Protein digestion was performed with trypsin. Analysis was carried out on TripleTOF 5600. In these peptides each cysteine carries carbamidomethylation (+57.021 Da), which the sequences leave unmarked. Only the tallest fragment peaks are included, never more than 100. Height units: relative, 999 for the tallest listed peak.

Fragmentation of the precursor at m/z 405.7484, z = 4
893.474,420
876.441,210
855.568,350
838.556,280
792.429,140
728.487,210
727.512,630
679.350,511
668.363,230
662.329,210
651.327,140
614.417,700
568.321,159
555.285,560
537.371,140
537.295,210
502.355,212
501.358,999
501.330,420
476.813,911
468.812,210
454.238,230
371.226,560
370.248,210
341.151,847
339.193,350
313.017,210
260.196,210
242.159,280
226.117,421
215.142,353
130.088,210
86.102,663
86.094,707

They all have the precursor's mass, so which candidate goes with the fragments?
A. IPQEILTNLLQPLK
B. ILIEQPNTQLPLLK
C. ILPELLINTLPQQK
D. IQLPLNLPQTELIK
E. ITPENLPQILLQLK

Option: E; peptide: ITPENLPQILLQLK.

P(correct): 0.99
Marked peaks:
  476.813 y8^2+
  86.094 imm L/I
  614.417 y5
  727.512 y6
  371.226 y3-NH3
  555.285 b5
  226.117 int. PQ
  501.330 y4
  893.474 b8
  215.142 b2
  855.568 y7
  838.556 y7-NH3
  668.363 b6
  130.088 y1-NH3
  260.196 y2
  370.248 y3-H2O
  876.441 b8-NH3
  651.327 b6-NH3